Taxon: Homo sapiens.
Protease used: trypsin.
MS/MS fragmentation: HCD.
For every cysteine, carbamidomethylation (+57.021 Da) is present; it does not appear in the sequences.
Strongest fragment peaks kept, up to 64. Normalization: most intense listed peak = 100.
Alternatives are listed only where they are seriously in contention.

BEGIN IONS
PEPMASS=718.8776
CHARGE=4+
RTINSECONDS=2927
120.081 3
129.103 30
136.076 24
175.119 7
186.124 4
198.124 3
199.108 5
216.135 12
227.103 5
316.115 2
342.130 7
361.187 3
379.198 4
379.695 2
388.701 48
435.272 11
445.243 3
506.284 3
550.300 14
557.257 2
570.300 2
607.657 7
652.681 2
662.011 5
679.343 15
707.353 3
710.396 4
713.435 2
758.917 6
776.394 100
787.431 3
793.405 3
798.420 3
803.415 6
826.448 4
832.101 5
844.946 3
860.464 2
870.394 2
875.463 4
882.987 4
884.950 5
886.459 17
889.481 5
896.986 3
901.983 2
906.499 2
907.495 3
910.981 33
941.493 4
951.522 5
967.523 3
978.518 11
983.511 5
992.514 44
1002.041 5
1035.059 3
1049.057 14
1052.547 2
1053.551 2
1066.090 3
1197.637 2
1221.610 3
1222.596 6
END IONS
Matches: {"SKYTMMKTHLLRTSAAYLPEDFIR": "99%"}
Molecular formula: C129H206N34O36S2
Error: +1.3 ppm
Share of listed intensity explained: 78%
Source protein: Interleukin-1 receptor-associated kinase-like 2 (IRAK2, O43187)
Position in protein: 365-388
Protein's organism: Homo sapiens
Residues whose order the peaks leave open: S1-K2, L11-A15, F22-I23
Marked peaks: immonium F = 120.081; immonium Y = 136.076; y1 = 175.119; b2-H2O = 198.124; b2-NH3 = 199.108; b2 = 216.135; int PE = 227.103; int PED = 342.130; b3-H2O = 361.187; b3 = 379.198; y6-H2O++ = 379.695; y6++ = 388.701; y3 = 435.272; y7++ = 445.243; y4 = 550.300; b16+++ = 607.657; b17+++ = 662.011; y5 = 679.343; y6 = 776.394; y20+++ = 798.420; y14++ = 826.448; y21+++ = 832.101; b15++ = 875.463; y15++ = 882.987; y22+++ = 886.459; y7 = 889.481; b16-H2O++ = 901.983; b16++ = 910.981; y16++ = 951.522; b17-H2O++ = 983.511; b17++ = 992.514; y17++ = 1002.041; b18++ = 1049.057; y8 = 1052.547; y8 iso1 = 1053.551; y18++ = 1066.090; b10 = 1221.610